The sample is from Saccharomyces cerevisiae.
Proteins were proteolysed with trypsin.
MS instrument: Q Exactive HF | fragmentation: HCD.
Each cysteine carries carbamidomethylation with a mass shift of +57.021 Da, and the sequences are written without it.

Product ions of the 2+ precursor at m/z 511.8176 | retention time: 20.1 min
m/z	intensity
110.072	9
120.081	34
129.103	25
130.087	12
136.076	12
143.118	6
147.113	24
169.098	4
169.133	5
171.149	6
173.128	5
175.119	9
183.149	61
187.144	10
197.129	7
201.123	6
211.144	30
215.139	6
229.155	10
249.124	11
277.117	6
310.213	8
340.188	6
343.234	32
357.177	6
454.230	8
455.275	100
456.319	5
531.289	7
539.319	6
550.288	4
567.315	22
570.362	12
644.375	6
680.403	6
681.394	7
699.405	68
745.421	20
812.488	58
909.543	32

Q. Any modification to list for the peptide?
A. None to report.

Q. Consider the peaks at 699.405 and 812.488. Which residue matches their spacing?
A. They sit 113.083 apart, and that matches leucine or isoleucine (L/I) (residue mass 113.084).

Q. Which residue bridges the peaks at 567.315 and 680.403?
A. A difference of 113.088 is observed; it matches leucine or isoleucine (L/I), residue mass 113.084.

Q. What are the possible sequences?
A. IPIENLPVK
Confidence: 0.99

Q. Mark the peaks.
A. y1-18 (129.10); y1-17 (130.09); y1 (147.11); internal PV-28 (169.13); a2 (183.15); internal PV (197.13); b2 (211.14); y2-17 (229.16); internal LPV (310.21); internal PIE (340.19); y3 (343.23); internal IEN (357.18); internal PIEN (454.23); y8(2+) (455.28); y4 (456.32); a5 (539.32); b5-17 (550.29); b5 (567.32); y5 (570.36); b6 (680.40); y6-18 (681.39); y6 (699.41); y7 (812.49); y8 (909.54)

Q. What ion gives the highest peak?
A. The ion y8(2+) gives the peak at m/z 455.275; it corresponds to the last 8 residues (PIENLPVK), charge 2+.

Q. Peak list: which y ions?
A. y1, y3, y4, y5, y6, y7 and y8.